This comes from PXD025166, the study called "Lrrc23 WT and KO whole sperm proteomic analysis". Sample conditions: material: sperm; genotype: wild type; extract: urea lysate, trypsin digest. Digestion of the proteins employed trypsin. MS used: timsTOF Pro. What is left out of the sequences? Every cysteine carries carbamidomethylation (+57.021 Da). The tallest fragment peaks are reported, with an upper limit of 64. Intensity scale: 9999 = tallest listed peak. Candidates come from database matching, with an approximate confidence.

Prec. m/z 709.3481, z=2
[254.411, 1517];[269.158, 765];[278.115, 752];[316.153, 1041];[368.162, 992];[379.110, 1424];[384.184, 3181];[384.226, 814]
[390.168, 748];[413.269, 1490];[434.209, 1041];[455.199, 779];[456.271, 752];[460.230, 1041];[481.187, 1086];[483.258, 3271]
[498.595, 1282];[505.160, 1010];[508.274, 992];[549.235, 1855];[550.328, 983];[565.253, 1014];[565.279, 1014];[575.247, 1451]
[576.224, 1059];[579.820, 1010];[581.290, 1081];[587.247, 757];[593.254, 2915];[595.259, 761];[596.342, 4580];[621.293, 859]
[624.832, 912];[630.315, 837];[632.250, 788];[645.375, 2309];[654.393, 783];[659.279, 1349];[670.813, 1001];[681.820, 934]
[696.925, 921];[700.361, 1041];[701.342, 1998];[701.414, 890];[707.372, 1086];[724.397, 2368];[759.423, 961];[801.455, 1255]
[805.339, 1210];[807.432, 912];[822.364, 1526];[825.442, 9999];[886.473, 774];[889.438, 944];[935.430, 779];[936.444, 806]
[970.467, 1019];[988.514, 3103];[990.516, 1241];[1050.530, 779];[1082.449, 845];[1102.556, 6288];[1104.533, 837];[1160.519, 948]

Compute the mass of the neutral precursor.
(m/z − 1.00728) × 2 = 1416.682 Da.

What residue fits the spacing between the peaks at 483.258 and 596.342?
The residue matching the gap of 113.084 is leucine or isoleucine (L/I), residue mass 113.084.

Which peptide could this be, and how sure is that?
1. TDVNYTQLVDLH | 0.99

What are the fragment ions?
269.16 y2, 278.12 NY internal, 316.15 b3, 384.18 y3, 483.26 y4, 575.25 b5-H2O, 576.22 b5-NH3, 593.25 b5, 596.34 y5, 707.37 y6-NH3, 724.40 y6, 805.34 b7-NH3, 807.43 y7-H2O, 822.36 b7, 825.44 y7, 935.43 b8, 988.51 y8, 1102.56 y9